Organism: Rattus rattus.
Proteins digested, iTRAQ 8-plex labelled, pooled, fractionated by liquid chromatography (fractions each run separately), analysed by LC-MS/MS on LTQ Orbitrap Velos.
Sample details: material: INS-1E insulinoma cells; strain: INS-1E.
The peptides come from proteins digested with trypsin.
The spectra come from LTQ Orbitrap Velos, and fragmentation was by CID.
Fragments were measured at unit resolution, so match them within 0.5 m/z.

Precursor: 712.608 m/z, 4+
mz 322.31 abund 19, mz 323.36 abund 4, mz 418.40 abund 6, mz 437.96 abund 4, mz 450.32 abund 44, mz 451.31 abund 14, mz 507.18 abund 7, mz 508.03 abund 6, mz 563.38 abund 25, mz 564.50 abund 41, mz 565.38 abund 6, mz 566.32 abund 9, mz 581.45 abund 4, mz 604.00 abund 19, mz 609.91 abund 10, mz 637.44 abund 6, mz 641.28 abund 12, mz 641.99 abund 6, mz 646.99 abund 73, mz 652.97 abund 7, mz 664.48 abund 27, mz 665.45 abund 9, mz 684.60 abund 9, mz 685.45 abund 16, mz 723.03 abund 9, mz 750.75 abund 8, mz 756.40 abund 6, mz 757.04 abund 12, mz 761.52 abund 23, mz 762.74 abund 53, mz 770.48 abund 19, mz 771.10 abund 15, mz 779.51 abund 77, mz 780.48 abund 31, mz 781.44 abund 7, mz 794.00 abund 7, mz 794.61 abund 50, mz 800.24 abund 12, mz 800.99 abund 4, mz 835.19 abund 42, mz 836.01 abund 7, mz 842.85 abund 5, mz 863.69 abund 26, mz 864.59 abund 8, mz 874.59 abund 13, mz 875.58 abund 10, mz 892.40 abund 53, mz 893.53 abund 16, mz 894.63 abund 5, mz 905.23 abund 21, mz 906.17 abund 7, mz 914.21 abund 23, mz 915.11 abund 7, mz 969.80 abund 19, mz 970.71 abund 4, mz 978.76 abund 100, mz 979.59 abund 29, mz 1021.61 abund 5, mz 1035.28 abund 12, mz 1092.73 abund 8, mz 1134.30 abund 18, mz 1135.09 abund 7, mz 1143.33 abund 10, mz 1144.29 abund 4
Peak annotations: 978.76 b14++, 779.51 y6+, 892.40 y7+, 450.32 y3+, 835.19 b11++, 564.50 b6++, 780.48 y6+ 13C, 664.48 y5+, 863.69 b12++, 563.38 y4+, 761.52 y6-H2O+ or b10-H2O++, 914.21 b13++, 905.23 b13-H2O++, 322.31 y2+, 770.48 b10++, 1134.30 b17-H2O++, 893.53 y7+ 13C, 451.31 y3+ 13C, 874.59 y7-H2O+, 1035.28 b15++, 1143.33 b17++, 665.45 y5+ 13C, 1092.73 b16++, 418.40 b1+, 1021.61 y8+, 581.45 y10-H2O++
Call: [+304.2054]-LFEYRNPGEEEGTEIDTLQFR (0.99)
Modified residues: an iTRAQ 8-plex tag on the N-terminus
Intensity explained: 58%
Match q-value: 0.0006
Precursor neutral mass: 2846.403 Da
Order taken from the database: F2-N6, P7-E10, F20-R21